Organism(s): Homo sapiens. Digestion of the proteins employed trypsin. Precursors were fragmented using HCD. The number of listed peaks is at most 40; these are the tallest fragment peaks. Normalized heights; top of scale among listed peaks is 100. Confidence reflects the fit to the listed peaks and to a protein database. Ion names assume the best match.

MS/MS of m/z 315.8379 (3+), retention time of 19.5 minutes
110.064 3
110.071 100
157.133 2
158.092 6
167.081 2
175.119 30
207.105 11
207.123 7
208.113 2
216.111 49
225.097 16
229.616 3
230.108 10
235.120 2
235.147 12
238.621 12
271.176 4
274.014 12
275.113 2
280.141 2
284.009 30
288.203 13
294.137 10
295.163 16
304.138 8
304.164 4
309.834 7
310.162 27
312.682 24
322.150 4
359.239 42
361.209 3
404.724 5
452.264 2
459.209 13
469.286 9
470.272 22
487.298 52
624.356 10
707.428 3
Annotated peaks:
- 175.12: y1
- 288.20: y2
- 359.24: y3
- 487.30: y4
- 624.36: y5
- 312.68: y5(2+)
- 361.21: y6(2+)
- 404.72: y7(2+)
- 225.10: b2
- 322.15: b3
- 459.21: b4
- 230.11: b4(2+)
- 294.14: b5(2+)
- 158.09: y1-17
- 271.18: y2-17
- 469.29: y4-18
- 470.27: y4-17
- 304.14: b3-18
- 309.83: p-18(3+)
- 310.16: p-17(3+)
- 207.12: int. PH-28
- 235.12: int. PH
- 110.07: immonium H
Sequences that fit:
  HSPHQALR: almost certain
Modified residues: none | Precursor mass error: -2.3 ppm | Intensity explained: 71% | From protein: Oncostatin-M (OSM, P13725) | Organism: Homo sapiens | Measured neutral mass: 944.492 Da | Order taken from the database: none